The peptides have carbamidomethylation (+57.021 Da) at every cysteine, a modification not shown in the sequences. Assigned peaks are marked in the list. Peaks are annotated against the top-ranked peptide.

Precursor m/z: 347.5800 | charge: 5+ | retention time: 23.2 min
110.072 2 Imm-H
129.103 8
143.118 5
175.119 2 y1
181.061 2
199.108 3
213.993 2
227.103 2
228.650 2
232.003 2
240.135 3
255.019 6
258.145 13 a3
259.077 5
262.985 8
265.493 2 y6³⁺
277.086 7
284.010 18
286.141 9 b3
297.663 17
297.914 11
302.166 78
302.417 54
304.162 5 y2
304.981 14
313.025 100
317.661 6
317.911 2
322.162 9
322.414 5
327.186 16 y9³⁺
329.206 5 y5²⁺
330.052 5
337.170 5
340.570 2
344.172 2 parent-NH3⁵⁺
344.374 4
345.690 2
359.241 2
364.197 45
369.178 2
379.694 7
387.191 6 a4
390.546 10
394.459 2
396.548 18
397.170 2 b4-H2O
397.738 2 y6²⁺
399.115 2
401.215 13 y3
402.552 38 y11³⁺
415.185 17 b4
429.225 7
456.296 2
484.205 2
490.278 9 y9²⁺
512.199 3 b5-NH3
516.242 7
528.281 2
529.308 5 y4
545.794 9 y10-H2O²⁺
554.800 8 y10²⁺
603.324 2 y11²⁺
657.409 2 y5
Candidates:
1. N(deam)GLENPEGGAHKKPER (confidence 0.90)
Formula: C72H116N24O26
Precursor mass error: +8.3 ppm
Intensity explained: 26%
Protein: DNA-binding protein RFX5 (RFX5, P48382)
Observed mass: 1732.864 Da
Stretches of unproven order: N1-L3, G8-A10

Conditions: The sample analysed here came from Homo sapiens. enzyme=trypsin. Peptide fragmentation: HCD.